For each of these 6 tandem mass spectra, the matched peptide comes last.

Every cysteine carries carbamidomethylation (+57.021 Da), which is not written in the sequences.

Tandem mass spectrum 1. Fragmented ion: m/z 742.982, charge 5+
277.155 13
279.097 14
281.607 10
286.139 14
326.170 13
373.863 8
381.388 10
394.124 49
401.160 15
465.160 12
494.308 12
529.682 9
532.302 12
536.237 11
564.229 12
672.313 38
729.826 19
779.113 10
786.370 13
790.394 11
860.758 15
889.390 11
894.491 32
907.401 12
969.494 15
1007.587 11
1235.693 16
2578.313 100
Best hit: AVDDYIETLIPLLERGDIIIDGGNSHFPDSNRR
Posterior probability: 90%
Theoretical neutral mass: 3709.8700 Da
Neutral mass: 3709.874 Da
Residues whose order the peaks leave open: A1-D3, I6-T8, P11-I19, G22-R33
Peak assignments: int(YI) 277.16 | int(DY) 279.10 | b3 286.14 | int(DDY) 394.12 | b4 401.16 | a5 536.24 | b5 564.23 | y12++ 672.31 | y13++ 729.83 | y14++ 786.37 | b8-H2O 889.39 | b8 907.40 | y23 2578.31

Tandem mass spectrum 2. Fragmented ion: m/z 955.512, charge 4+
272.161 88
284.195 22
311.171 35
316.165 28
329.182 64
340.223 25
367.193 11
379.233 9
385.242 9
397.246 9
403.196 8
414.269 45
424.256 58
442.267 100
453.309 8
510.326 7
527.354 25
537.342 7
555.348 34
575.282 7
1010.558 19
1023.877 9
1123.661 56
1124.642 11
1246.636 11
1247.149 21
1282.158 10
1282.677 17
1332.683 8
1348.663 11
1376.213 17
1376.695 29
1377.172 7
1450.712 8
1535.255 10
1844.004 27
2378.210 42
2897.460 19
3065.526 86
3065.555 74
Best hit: SALLGIPTPAFSTALSWFDGYRTKDLPANLLQAQR
Posterior probability: 90%
Theoretical neutral mass: 3818.0155 Da
Neutral mass: 3818.019 Da
Residues whose order the peaks leave open: S1-L3, P7-F11, L15-D19, G20-D25, P27-R35
Peak assignments: b3 272.16 | int(LLG) 284.20 | int(PAF) 316.17 | int(PTPA) 367.19 | b4 385.24 | int(PAFS) 403.20 | a5 414.27 | b5-H2O 424.26 | b5 442.27 | a6 527.35 | b6-H2O 537.34 | b6 555.35 | int(PAFSTA) 575.28 | y9 1010.56 | y10 1123.66 | y21++ 1246.64 | y21++ 13C 1247.15 | y22++ 1282.16 | b24-NH3++ 1282.68 | y23++ 1332.68 | b25++ 1348.66 | y24++ 1376.21 | y16 1844.00

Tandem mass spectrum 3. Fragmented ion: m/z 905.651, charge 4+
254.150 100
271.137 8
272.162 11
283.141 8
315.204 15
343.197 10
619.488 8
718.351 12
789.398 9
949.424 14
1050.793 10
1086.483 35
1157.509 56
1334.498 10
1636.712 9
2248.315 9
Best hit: VTAAQDEEGGAKEDCVEEFFHLAHCATACAAPK
Posterior probability: 90%
Theoretical neutral mass: 3618.5814 Da
Neutral mass: 3618.575 Da
Residues whose order the peaks leave open: V1-A3, Q5-L22, T27-A30, A31-K33
Peak assignments: b3-H2O 254.15 | b3 272.16 | y3 315.20 | b4 343.20 | y7 718.35 | y8 789.40 | y9 949.42 | y10 1086.48 | y11 1157.51

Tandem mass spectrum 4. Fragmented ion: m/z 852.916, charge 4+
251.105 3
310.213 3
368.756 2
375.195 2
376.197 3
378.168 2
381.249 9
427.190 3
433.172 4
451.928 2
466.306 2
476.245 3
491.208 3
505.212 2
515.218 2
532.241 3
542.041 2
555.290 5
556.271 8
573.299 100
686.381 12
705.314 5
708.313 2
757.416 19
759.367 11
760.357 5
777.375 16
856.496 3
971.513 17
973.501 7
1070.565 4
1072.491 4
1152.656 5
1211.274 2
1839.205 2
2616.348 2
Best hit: EASYVNIPVIALCDTDSPTEYVDVAIPTNNK
Posterior probability: 90%
Theoretical neutral mass: 3407.6443 Da
Neutral mass: 3407.635 Da
Residues whose order the peaks leave open: E1-I7, P8-V9, I10-Y21, N29-K31
Peak assignments: int(IPV) 310.21 | y3 375.20 | int(PVIA) 381.25 | int(PTNN) 427.19 | b4-H2O 433.17 | y4 476.25 | b5-H2O 532.24 | y5-H2O 555.29 | y5-NH3 556.27 | y5 573.30 | y6 686.38 | y7 757.42 | b7-H2O 759.37 | b7-NH3 760.36 | b7 777.38 | y8 856.50 | y9 971.51 | b9 973.50 | y10 1070.57

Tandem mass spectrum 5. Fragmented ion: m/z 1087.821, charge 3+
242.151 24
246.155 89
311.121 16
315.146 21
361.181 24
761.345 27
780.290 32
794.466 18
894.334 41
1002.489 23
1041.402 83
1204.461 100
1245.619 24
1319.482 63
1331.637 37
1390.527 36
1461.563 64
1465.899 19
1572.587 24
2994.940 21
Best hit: QIPVGYSAADISANVWQAADYFNCGSDDAR
Posterior probability: 90%
Theoretical neutral mass: 3260.4469 Da
Neutral mass: 3260.441 Da
Residues whose order the peaks leave open: Q1-I2, P3-D10, I11-Q17, C24-D27, A29-R30
Peak assignments: b2 242.15 | y2 246.16 | int(WQ) 315.15 | y3 361.18 | y7 780.29 | y8 894.33 | b10 1002.49 | y9 1041.40 | y10 1204.46 | y11 1319.48 | y12 1390.53 | y13 1461.56 | y14-NH3 1572.59

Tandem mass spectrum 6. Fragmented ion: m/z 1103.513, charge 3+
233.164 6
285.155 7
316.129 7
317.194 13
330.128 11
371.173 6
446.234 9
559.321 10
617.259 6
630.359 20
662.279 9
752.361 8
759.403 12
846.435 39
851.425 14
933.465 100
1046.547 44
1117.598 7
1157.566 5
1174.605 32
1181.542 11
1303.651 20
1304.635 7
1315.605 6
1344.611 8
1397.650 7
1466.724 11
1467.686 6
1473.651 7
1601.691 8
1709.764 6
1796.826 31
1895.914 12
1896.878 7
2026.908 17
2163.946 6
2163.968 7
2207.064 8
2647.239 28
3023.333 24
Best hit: ANVDDFPLCIHMVSNEYEQLSSEALEAAR
Posterior probability: 99%
Theoretical neutral mass: 3307.5125 Da
Neutral mass: 3307.517 Da
Residues whose order the peaks leave open: A1-V3, P7-I10, N15-E16, A27-R29
Peak assignments: b3 285.16 | y3 317.19 | int(VDD) 330.13 | int(PLC) 371.17 | y4 446.23 | y5 559.32 | y6 630.36 | b6 662.28 | int(PLCIHM) 752.36 | y7 759.40 | y8 846.44 | y9 933.47 | y10 1046.55 | y11-NH3 1157.57 | y11 1174.61 | y12 1303.65 | y23-NH3++ 1315.61 | y24++ 1397.65 | y13 1466.72 | y15 1709.76 | y16 1796.83 | y17 1895.91 | y18 2026.91 | y19 2163.97 | y23 2647.24

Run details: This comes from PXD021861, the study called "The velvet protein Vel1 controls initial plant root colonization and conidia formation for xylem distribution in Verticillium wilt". The sample was taken from Verticillium dahliae JR2. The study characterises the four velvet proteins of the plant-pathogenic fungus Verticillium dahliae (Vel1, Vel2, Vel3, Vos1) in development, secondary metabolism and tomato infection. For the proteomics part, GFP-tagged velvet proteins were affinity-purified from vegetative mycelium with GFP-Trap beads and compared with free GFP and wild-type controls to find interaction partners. The proteins were cleaved with trypsin. The spectra were recorded on Q Exactive HF. Processing: isotope clusters collapsed and converted to charge 1; other peaks left as measured.